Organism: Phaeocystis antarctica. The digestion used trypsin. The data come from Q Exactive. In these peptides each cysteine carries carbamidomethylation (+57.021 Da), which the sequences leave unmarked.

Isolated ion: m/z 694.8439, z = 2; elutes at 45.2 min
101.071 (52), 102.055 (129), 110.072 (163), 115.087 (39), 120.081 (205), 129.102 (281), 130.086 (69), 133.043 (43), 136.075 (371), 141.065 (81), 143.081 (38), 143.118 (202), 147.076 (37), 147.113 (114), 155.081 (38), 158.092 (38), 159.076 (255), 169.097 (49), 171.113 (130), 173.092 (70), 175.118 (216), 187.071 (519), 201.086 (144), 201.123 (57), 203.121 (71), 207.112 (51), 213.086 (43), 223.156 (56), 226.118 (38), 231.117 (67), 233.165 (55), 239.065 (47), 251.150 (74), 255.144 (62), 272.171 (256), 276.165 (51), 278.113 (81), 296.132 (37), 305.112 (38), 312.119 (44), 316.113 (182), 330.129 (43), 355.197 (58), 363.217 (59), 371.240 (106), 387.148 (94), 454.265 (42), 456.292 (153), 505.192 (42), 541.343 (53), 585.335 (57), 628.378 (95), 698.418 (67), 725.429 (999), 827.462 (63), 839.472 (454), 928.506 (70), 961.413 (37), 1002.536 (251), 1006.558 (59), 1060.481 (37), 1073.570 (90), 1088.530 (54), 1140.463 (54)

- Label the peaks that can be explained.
  175.118 is y1 +R; 272.171 is y2 +P; 371.240 is y3 +V; 541.343 is y5 +GI; 628.378 is y6 +S; 725.429 is y7 +P; 363.217 is y7^2; 839.472 is y8 +N; 1002.536 is y9 +Y; 1073.570 is y10 +A; 187.071 is b2 +GE; 316.113 is b3 +E; 387.148 is b4 +A; 158.092 is y1-NH3; 255.144 is y2-NH3; 159.076 is a2; 143.118 is internal-GI-CO; 171.113 is internal-GI; 173.092 is internal-EA-CO; 201.086 is internal-EA; 278.113 is internal-YN; 312.119 is internal-EEA-H2O; 330.129 is internal-EEA; 355.197 is internal-PSGI; 454.265 is internal-PSGIV; 102.055 is Imm-E; 136.075 is Imm-Y

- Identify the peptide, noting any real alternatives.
  GEEAYNPSGIVPR
ID confidence: 99%
Competing matches: n/a

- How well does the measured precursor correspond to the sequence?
  The m/z calculates to 694.8439, so the error is 0.0 ppm.

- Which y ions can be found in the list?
  y1, y2, y3, y5, y6, y7, y8, y9 and y10.

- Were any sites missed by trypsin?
  There are none.

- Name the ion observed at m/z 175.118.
  The annotation at m/z 175.118 is y1, which stands for the last residue (R), charge 1+.